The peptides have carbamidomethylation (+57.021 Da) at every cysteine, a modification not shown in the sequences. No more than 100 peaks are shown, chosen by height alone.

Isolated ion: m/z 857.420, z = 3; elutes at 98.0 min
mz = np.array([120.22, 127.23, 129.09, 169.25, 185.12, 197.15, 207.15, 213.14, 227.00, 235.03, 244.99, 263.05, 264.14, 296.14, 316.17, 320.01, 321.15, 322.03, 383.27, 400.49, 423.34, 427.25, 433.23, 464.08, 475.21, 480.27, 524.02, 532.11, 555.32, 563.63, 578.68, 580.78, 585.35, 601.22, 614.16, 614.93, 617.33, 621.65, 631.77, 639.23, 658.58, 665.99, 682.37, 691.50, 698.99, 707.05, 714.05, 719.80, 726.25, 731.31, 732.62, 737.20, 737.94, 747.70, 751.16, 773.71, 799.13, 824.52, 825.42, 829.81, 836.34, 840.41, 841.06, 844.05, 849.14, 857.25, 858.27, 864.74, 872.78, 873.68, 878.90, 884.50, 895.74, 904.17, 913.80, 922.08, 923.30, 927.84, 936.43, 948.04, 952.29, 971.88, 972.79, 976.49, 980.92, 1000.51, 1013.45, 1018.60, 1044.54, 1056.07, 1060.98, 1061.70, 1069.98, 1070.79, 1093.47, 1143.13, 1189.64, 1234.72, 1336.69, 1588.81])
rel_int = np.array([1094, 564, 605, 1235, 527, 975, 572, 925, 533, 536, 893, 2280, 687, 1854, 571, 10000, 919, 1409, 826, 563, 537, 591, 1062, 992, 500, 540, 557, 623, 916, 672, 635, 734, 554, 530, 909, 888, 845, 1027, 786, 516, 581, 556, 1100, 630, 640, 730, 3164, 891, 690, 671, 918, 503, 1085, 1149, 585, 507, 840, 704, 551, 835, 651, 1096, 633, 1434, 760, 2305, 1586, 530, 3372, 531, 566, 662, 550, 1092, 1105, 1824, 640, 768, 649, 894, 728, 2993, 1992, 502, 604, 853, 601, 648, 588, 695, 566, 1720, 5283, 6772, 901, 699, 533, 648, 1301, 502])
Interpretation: (+27.99)-SFGLPVVVGVNHFFQDTDAEHAR (confidence 0.85)
Modified residues: formylation on the N-terminus
Monoisotopic mass: 2569.2350 Da
Protein match: Formate--tetrahydrofolate ligase (fhs, A9VZT0)
Protein positions: 369-391
Organism: Methylorubrum extorquens
Neutral mass: 2569.238 Da
Fragment matches:
mz,ion
120.22,F immonium
235.03,a2
244.99,b2-H2O
263.05,b2
320.01,b3
383.27,y3
433.23,b4
682.37,b13-H2O++
691.50,b13++
799.13,y7
844.05,y14++
872.78,y15++
884.50,b9
922.08,y16++
971.88,y17++
1069.98,y19++
1234.72,b12
1336.69,y11

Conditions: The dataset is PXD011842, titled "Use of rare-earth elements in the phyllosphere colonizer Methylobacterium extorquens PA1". The biological material was derived from Methylorubrum extorquens PA1. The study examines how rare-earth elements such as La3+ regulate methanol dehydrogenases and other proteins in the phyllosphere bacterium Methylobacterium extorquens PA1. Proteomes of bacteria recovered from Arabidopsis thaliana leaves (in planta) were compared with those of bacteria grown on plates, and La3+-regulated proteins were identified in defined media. Conditions of this sample: strain: PA1; material: bacterial cells. Cleavage enzyme: trypsin. Mass spectrometer Orbitrap Fusion, fragmentation HCD. The fragment scans are low resolution (about ±0.5 m/z).